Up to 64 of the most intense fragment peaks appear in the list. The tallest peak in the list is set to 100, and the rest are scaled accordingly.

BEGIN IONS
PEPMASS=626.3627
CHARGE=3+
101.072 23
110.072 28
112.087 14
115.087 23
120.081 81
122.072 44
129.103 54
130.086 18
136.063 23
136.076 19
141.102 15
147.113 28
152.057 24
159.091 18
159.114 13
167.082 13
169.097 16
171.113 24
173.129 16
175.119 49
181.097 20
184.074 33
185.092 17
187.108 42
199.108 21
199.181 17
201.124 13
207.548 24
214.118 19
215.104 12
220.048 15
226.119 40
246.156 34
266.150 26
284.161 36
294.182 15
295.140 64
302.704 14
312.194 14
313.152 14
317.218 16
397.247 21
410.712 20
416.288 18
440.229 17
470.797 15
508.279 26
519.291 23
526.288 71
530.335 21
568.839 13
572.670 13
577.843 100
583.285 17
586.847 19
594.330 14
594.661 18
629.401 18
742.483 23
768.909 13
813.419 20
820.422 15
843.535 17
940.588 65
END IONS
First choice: PSVLEPQSVPTLVNVGLK
Match confidence: 99%
Modifications: none; Theoretical neutral mass: 1876.0670 Da; Backbone bonds with an ion: 12 of 17; Taxon: Neurospora crassa; Precursor neutral mass: 1876.066 Da; Order not shown by the fragments: P1-S2, P6-V9, G16-L17
Peak assignments:
Imm-Q: 101.072
y1-18: 129.103
y1-17: 130.086
y1: 147.113
y3^2+: 159.114
b2-18: 167.082
b2: 185.092
b3-18: 266.150
b3: 284.161
internal-PTL-18: 294.182
internal-PQS-18: 295.140
internal-PTL: 312.194
internal-PQS: 313.152
y3: 317.218
b4: 397.247
y4: 416.288
y9^2+: 470.797
b5-18: 508.279
b5: 526.288
y5: 530.335
y6: 629.401
y7: 742.483
b8-18: 820.422
y8: 843.535
y9: 940.588

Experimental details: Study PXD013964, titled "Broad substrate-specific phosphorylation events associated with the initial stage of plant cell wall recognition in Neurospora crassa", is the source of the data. The sample was prepared from Neurospora crassa. Sample details: strain: FGSC 2489; genotype: wild type; medium: Vogel's salts, pre-grown on 2% sucrose; treatment: D-xylose; dose: 2 mM; time: 2 minute; extract: IMAC phosphopeptide enrichment. Proteins were cut into peptides with trypsin. The data come from Q Exactive.